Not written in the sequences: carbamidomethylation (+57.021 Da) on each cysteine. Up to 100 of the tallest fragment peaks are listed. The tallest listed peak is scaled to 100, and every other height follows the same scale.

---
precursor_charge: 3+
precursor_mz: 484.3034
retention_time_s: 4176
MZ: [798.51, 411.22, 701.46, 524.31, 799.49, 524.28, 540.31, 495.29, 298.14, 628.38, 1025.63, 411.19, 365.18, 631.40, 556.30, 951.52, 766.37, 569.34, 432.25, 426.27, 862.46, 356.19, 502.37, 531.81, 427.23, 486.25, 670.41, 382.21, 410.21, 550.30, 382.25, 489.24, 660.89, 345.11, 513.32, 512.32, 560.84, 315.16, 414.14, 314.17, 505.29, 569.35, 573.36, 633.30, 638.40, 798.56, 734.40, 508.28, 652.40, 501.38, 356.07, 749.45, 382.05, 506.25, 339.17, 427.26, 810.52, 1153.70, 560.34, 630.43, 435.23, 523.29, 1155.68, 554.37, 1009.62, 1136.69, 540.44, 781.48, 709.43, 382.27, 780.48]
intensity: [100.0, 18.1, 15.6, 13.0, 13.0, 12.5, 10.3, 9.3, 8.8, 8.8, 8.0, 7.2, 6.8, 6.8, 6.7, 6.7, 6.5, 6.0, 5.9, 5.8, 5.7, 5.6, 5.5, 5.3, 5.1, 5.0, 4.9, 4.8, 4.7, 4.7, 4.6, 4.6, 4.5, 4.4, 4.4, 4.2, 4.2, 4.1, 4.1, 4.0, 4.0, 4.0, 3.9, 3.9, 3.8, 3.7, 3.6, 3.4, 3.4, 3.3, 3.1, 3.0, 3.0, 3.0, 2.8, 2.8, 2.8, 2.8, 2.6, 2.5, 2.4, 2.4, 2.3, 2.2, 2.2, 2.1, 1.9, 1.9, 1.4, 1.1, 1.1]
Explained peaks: 501.38 (y_4) | 630.43 (y_5 +E) | 701.46 (y_6 +A) | 798.51 (y_7 +P) | 1025.63 (y_9 +NL) | 513.32 (y_9^2) | 1153.70 (y_10 +Q) | 426.27 (b_4) | 540.31 (b_5 +N) | 781.48 (y_7-NH3) | 660.89 (y_12-NH3^2) | 523.29 (b_5-NH3) | 512.32 (a_5) | 298.14 (int PAE) | 314.17 (int AEL) | 356.19 (int LQN) | 411.22 (int LPAE) | 427.23 (int ALQN) | 427.26 (int AELI) | 524.31 (int PAELI) | 652.40 (int PAELIK)
Likeliest peptide: IALQNLPAELIKK (almost certain)
PTMs: none
Formula: C67H119N17O18
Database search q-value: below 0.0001
From protein: Outer membrane receptor proteins, mostly Fe transport (SAMN05444388_103225, A0A1M5KUY8)
Location: 184-196
Species: Flavobacterium johnsoniae

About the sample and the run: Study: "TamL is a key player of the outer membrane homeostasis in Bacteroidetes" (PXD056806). The sample originates from Flavobacterium johnsoniae. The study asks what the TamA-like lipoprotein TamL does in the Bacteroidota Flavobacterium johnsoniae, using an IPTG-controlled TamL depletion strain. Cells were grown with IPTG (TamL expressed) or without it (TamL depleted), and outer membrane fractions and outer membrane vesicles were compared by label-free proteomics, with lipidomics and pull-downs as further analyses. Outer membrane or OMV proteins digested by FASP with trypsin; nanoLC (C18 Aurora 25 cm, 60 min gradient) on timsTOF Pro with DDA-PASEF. Conditions of this sample: medium: CYE medium. Proteins were subjected to digestion with trypsin. The experiment used timsTOF Pro as its mass spectrometer.